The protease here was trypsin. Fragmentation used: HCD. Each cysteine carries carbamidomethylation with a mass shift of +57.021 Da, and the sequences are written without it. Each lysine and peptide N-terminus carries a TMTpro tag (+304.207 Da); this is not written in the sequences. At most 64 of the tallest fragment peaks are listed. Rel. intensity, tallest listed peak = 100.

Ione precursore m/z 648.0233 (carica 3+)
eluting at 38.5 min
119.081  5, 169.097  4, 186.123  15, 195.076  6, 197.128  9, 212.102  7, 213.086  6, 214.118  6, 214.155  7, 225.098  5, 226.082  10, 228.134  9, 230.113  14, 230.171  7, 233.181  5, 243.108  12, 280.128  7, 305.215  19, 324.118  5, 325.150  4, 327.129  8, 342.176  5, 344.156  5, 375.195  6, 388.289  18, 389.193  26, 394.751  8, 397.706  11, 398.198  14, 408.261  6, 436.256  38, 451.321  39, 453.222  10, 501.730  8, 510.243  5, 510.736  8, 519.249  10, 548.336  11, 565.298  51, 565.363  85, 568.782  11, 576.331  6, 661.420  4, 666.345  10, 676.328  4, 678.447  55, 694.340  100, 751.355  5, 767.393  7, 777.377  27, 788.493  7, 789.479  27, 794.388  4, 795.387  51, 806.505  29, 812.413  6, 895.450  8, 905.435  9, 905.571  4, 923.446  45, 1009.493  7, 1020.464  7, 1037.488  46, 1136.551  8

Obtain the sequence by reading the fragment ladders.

The precursor ion at m/z 648.0233 carries charge 3+, so its neutral mass is 1941.048 Da.

Beginning at water plus a proton (19.018), read the y ions from the C-terminus:
y1 451.321: +432.303 = K(+304.21)
y2 565.363: +114.042 = N
y3 678.447: +113.084 = L/I
y4 806.505: +128.058 = Q
y5 905.571: +99.066 = V
From the final y ion to the full peptide (MH+): 1036.48 = an unread stretch

Starting from a proton (1.007), the b series reads from the N-terminus:
b1 436.256: +435.249 = M with the terminal +304.21
b2 565.298: +129.042 = E
b3 694.340: +129.042 = E
b4 795.387: +101.047 = T
b5 923.446: +128.059 = Q
b6 1037.488: +114.042 = N
b7 1136.551: +99.063 = V

Peptide match MEETQNVQLNK; calc. mass 1941.049 Da. The ladders do not distinguish L from I.

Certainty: 99%
Interpreted peaks: 186.123 is int(NV-CO) | 212.102 is int(TQ-H2O) | 214.118 is int(NV) | 228.134 is int(VQ) | 230.113 is int(TQ) | 243.108 is int(QN) | 305.215 is intact tag | 342.176 is int(QNV) | 344.156 is int(TQN) | 408.261 is a1 | 436.256 is b1 | 451.321 is y1 | 548.336 is y2-NH3 | 565.298 is b2 | 565.363 is y2 | 661.420 is y3-NH3 | 666.345 is a3 | 676.328 is b3-H2O | 678.447 is y3 | 694.340 is b3 | 767.393 is a4 | 777.377 is b4-H2O | 788.493 is y4-H2O | 789.479 is y4-NH3 | 795.387 is b4 | 806.505 is y4 | 895.450 is a5 | 905.435 is b5-H2O | 905.571 is y5 | 923.446 is b5 | 1009.493 is a6 | 1020.464 is b6-NH3 | 1037.488 is b6 | 1136.551 is b7